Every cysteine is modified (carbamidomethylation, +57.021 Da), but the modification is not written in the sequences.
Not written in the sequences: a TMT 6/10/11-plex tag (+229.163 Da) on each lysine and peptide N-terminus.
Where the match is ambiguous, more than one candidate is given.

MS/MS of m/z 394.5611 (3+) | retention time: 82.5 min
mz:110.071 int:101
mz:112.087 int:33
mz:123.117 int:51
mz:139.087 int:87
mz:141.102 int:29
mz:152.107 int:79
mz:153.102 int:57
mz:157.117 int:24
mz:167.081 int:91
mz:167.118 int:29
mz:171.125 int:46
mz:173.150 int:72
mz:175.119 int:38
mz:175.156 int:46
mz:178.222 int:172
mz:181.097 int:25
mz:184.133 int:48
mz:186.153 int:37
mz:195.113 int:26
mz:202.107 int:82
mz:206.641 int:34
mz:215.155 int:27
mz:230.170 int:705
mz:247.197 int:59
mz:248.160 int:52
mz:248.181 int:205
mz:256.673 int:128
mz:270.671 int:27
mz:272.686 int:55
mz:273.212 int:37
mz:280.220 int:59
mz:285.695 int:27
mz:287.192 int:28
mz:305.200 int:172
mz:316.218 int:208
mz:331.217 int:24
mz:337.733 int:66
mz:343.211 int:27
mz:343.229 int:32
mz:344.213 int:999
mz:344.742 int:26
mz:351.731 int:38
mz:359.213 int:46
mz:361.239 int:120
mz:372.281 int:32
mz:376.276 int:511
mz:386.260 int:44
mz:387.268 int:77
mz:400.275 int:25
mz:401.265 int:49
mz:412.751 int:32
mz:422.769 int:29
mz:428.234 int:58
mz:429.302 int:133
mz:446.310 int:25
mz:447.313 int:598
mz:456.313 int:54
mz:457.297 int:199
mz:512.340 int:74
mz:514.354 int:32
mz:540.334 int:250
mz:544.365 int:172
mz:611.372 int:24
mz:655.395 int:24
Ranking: {"AGVT[+79.9663]APK": "75%", "AGVT[+79.9663]PAK": "15%"}
Neutral mass: 1180.661 Da
Assigned peaks (first sequence):
mz:110.071 int:101 unknown
mz:112.087 int:33 unknown
mz:123.117 int:51 unknown
mz:139.087 int:87 unknown
mz:141.102 int:29 unknown
mz:152.107 int:79 unknown
mz:153.102 int:57 unknown
mz:157.117 int:24 unknown
mz:167.081 int:91 unknown
mz:167.118 int:29 unknown
mz:171.125 int:46 unknown
mz:173.150 int:72 unknown
mz:175.119 int:38 unknown
mz:175.156 int:46 unknown
mz:178.222 int:172 unknown
mz:181.097 int:25 unknown
mz:184.133 int:48 unknown
mz:186.153 int:37 unknown
mz:195.113 int:26 unknown
mz:202.107 int:82 unknown
mz:206.641 int:34 unknown
mz:215.155 int:27 unknown
mz:230.170 int:705 cleaved tag
mz:247.197 int:59 unknown
mz:248.160 int:52 unknown
mz:248.181 int:205 unknown
mz:256.673 int:128 unknown
mz:270.671 int:27 unknown
mz:272.686 int:55 y3^2+
mz:273.212 int:37 a1
mz:280.220 int:59 unknown
mz:285.695 int:27 unknown
mz:287.192 int:28 unknown
mz:305.200 int:172 unknown
mz:316.218 int:208 unknown
mz:331.217 int:24 unknown
mz:337.733 int:66 unknown
mz:343.211 int:27 unknown
mz:343.229 int:32 unknown
mz:344.213 int:999 unknown
mz:344.742 int:26 unknown
mz:351.731 int:38 unknown
mz:359.213 int:46 unknown
mz:361.239 int:120 unknown
mz:372.281 int:32 unknown
mz:376.276 int:511 y1
mz:386.260 int:44 unknown
mz:387.268 int:77 unknown
mz:400.275 int:25 unknown
mz:401.265 int:49 unknown
mz:412.751 int:32 unknown
mz:422.769 int:29 unknown
mz:428.234 int:58 unknown
mz:429.302 int:133 a3
mz:446.310 int:25 unknown
mz:447.313 int:598 unknown
mz:456.313 int:54 unknown
mz:457.297 int:199 b3
mz:512.340 int:74 unknown
mz:514.354 int:32 unknown
mz:540.334 int:250 b4-H3PO4
mz:544.365 int:172 y3
mz:611.372 int:24 b5-H3PO4
mz:655.395 int:24 unknown

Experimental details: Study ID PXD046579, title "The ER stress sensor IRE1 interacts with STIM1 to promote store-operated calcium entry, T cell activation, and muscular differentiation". The biological material was derived from Mus musculus. Recorded for this sample: strain: mouse embryonic fibroblasts; material: cells; medium: 25 mM glucose medium; extract: Fe-NTA phosphopeptide enrichment; mixed genotypes: IRE1 knockout and IRE1 knockout with IRE1-HA re-expression. Digestion protease: trypsin. The fragmentation method was HCD, and the measurements were made on Orbitrap Fusion Lumos.